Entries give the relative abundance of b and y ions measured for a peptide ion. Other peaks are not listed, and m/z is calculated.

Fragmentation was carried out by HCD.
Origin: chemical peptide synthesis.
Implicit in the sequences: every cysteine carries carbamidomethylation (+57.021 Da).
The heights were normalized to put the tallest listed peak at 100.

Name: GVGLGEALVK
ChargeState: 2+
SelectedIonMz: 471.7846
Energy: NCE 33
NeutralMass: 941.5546
mass: [147.11,157.10,214.12,246.18,327.20,359.27,365.23,430.30,559.34,616.37,729.45,786.47]
RelativeIntensity: [16.2,46.7,37.3,19.5,1.3,12.0,1.3,17.9,4.9,77.0,11.0,100.0]
label: ["y1","b2","b3","y2","b4","y3","y7++","y4","y5","y6","y7","y8"]

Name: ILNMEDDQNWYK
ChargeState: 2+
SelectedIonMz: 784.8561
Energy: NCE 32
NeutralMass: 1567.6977
mass: [147.11,227.18,310.18,341.22,496.26,549.23,601.30,610.30,728.31,853.38,968.41,1097.45,1228.49,1342.54,1422.60,1455.62]
RelativeIntensity: [79.2,100.0,29.1,93.7,23.2,11.9,7.2,38.1,4.2,21.6,56.4,77.1,27.6,82.9,6.1,3.0]
label: ["y1","b2","y2","b3","y3","y8++","b5","y4","y11++","y6","y7","y8","y9","y10","b11","y11"]

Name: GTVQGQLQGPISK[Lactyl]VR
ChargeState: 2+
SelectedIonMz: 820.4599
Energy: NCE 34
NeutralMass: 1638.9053
mass: [159.08,175.12,258.14,274.19,386.20,443.22,474.30,561.34,771.47,828.49,956.55,1069.64,1197.69,1254.72,1366.73,1382.78]
RelativeIntensity: [5.5,22.0,8.5,4.4,4.9,3.1,8.0,20.0,34.4,100.0,67.8,67.2,16.9,72.7,4.2,13.1]
label: ["b2","y1","b3","y2","b4","b5","y3","y4","y6","y7","y8","y9","y10","y11","b13","y12"]

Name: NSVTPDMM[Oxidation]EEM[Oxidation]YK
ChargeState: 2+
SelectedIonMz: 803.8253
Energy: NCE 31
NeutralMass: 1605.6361
mass: [147.11,202.08,301.15,310.18,402.20,457.21,586.25,603.23,614.28,653.75,715.30,745.32,862.33,892.35,993.37,1108.40,1205.45,1306.50,1405.57]
RelativeIntensity: [9.1,75.9,100.0,7.1,34.3,11.0,20.5,63.6,2.1,21.3,6.4,2.1,6.5,0.8,7.8,7.1,67.3,44.0,3.2]
label: ["y1","b2","b3","y2","b4","y3","y4","y9++","b6","y10++","y5","b7","y6","b8","y7","y8","y9","y10","y11"]

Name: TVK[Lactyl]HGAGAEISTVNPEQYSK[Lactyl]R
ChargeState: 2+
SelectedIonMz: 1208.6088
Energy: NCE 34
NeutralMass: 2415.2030
mass: [175.12,401.24,538.30,595.32,666.36,723.38,979.48,1008.49,1093.53,1380.68,1493.76,1878.92]
RelativeIntensity: [52.1,48.6,36.0,63.0,34.2,40.9,84.2,61.5,100.0,81.3,57.1,62.5]
label: ["y1","b3","b4","b5","b6","b7","y7","y18++","y8","y11","y12","y17"]

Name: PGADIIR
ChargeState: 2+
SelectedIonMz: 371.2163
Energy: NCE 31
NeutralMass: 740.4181
mass: [155.08,175.12,226.12,288.20,294.18,341.15,401.29,454.23,516.31,567.31,587.35,644.37]
RelativeIntensity: [18.6,19.9,8.9,4.6,2.1,5.9,15.6,1.7,12.7,0.8,23.5,100.0]
label: ["b2","y1","b3","y2","y5++","b4","y3","b5","y4","b6","y5","y6"]

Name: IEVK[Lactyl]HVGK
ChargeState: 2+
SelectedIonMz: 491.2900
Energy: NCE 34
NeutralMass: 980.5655
mass: [147.11,204.13,243.13,303.20,320.69,342.20,370.23,434.75,440.26,542.32,640.38,679.38,739.45,778.45,868.49]
RelativeIntensity: [37.8,33.0,74.3,20.8,2.6,3.1,15.0,5.0,56.3,3.0,54.2,10.4,100.0,6.3,76.9]
label: ["y1","y2","b2","y3","y5++","b3","y6++","y7++","y4","b4","y5","b5","y6","b6","y7"]

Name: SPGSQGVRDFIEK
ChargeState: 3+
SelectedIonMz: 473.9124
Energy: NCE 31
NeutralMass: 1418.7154
mass: [147.11,185.09,242.11,276.16,329.15,385.20,389.24,404.22,453.76,457.20,482.27,516.25,536.31,546.30,589.81,618.32,637.31,651.33,666.85,884.42,906.50,963.53,1031.49,1178.62]
RelativeIntensity: [64.0,19.9,3.2,18.5,0.4,4.7,12.8,0.7,1.8,1.3,5.7,3.5,7.6,5.2,17.6,100.0,0.4,5.4,24.9,0.4,0.2,1.1,1.8,0.9]
label: ["y1","b2","b3","y2","b4","b8++","y3","y6++","y7++","b5","y8++","b10++","y4","y9++","y10++","y11++","b12++","y5","y12++","b9","y7","y8","b10","y10"]

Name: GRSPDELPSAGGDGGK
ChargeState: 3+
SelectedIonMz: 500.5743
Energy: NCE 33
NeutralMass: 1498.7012
mass: [131.08,147.11,204.13,214.13,257.12,261.16,301.16,321.65,373.18,376.18,378.19,398.21,426.71,433.20,490.23,513.24,561.26,642.28,648.29,745.35,755.37,939.45]
RelativeIntensity: [0.3,4.8,2.8,2.6,0.7,15.4,3.0,2.8,36.5,3.2,2.5,0.4,2.0,5.1,21.3,26.3,27.1,100.0,43.0,49.7,41.0,0.6]
label: ["y3++","y1","y2","b2","b5++","y3","b3","b6++","y9++","y4","b7++","b4","b8++","y5","y6","b5","y7","b6","y8","y9","b7","b9"]

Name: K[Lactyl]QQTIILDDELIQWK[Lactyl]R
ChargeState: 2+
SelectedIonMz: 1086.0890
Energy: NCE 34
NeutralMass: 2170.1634
mass: [175.12,329.18,375.24,457.24,558.29,561.31,671.37,689.37,802.46,915.54,1044.58,1159.61,1274.64,1387.72,1500.81,1613.89,1714.94,1843.00]
RelativeIntensity: [39.9,79.2,18.9,31.8,20.5,22.2,10.1,40.1,18.6,18.0,32.3,46.7,57.5,91.1,100.0,30.0,30.7,15.4]
label: ["y1","b2","y2","b3","b4","y3","b5","y4","y5","y6","y7","y8","y9","y10","y11","y12","y13","y14"]

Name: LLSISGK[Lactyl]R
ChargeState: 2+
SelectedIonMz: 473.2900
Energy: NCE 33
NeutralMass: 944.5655
mass: [175.12,227.18,260.15,314.21,316.69,375.24,432.26,519.29,632.37,719.40,832.49]
RelativeIntensity: [12.0,16.5,0.4,5.3,0.6,1.0,8.3,35.9,14.5,100.0,12.0]
label: ["y1","b2","y4++","b3","y5++","y2","y3","y4","y5","y6","y7"]